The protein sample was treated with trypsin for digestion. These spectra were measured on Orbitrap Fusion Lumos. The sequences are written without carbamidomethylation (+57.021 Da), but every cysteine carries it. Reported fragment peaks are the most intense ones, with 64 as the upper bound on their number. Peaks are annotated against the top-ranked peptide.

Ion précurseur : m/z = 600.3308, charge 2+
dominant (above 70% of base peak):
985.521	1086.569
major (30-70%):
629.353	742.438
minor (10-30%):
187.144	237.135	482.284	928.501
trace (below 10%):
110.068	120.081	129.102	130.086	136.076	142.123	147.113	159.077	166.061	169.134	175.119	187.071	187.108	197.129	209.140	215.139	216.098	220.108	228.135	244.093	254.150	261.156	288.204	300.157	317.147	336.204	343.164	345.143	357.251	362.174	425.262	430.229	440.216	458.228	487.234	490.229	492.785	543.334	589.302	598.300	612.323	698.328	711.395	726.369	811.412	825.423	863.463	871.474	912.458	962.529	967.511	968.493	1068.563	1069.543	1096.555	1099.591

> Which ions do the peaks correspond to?
120.081: F immonium | 159.077: internal-TG | 175.119: y1 | 187.071: internal-GE | 187.144: a2 | 197.129: b2-H2O | 215.139: b2 | 216.098: internal-TGG | 244.093: internal-GGE | 254.150: b3-H2O | 288.204: y2 | 300.157: internal-GEL | 345.143: internal-TGGE | 425.262: y3 | 430.229: a5 | 440.216: b5-H2O | 458.228: b5 | 482.284: y4 | 612.323: y5-NH3 | 629.353: y5 | 742.438: y6 | 871.474: y7 | 912.458: b9 | 928.501: y8 | 967.511: y9-H2O | 968.493: y9-NH3 | 985.521: y9 | 1068.563: y10-H2O | 1069.543: y10-NH3 | 1086.569: y10

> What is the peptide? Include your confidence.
{"ITGGELFGHLR": "99%"}

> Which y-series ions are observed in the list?
y1, y2, y3, y4, y5, y6, y7, y8, y9 and y10.